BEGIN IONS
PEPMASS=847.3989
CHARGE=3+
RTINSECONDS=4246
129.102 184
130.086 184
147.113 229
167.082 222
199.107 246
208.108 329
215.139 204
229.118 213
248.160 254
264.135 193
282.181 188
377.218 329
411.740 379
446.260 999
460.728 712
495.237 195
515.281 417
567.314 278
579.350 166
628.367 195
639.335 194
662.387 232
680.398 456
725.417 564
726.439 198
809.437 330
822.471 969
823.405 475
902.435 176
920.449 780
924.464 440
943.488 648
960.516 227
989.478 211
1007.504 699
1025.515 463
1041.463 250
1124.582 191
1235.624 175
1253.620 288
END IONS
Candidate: TPSPLALEDTVELSS(ph)PPLS(ph)PTTK
Est. probability: 95%
Other possibilities: -
Chemical formula: C105H176N24O44P2
Theoretical neutral mass: 2539.1747 Da
Error: +0.0 ppm
Matched intensity: 78%
Backbone bonds with an ion: 12 of 22
Source protein: Lymphocyte-specific protein 1 (Lsp1, P19973)
Species: Mus musculus
Residues whose order the peaks leave open: T1-P2, S3-A6, L13-S15, P16-S19, P20-T21
Marked peaks:
147.113  y1+
248.160  y2+
446.260  y4+
920.449  y8+
460.728  y8++
199.107  b2+
567.314  b6+
680.398  b7+
809.437  b8+
924.464  b9+
1025.515  b10+
1124.582  b11+
1253.620  b12+
129.102  y1-H2O+
130.086  y1-NH3+
515.281  y5-H3PO4+
628.367  y6-H3PO4+
725.417  y7-H3PO4+
822.471  y8-H3PO4+
902.435  y8-H2O+
411.740  y8-H3PO4++
989.478  y9-H3PO4+
495.237  y9-H3PO4++
662.387  b7-H2O+
1007.504  b10-H2O+
1235.624  b12-H2O+
229.118  internal VE
282.181  internal PLA
579.350  internal PSPLAL
639.335  internal PLALED

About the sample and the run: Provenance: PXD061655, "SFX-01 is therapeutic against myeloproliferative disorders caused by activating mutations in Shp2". Sample origin: Mus musculus. The study tests whether the sulforaphane complex SFX-01 inhibits hyperactive Shp2 in a Ptpn11 D61G mouse model of Noonan syndrome. For phosphoproteomics, CD11b+ myeloid bone marrow cells from wild-type or Ptpn11 D61G heterozygous mice were treated with PBS or 10 µM SFX-01 for 2 h, and their phosphopeptides were profiled. Recorded for this sample: material: CD11b+ myeloid bone marrow cells; genotype: Ptpn11 D61G heterozygous; time: 2 h; medium: serum-free medium; extract: TiO2-enriched phosphopeptides. The proteins were cleaved with trypsin. Spectrometer: Q Exactive.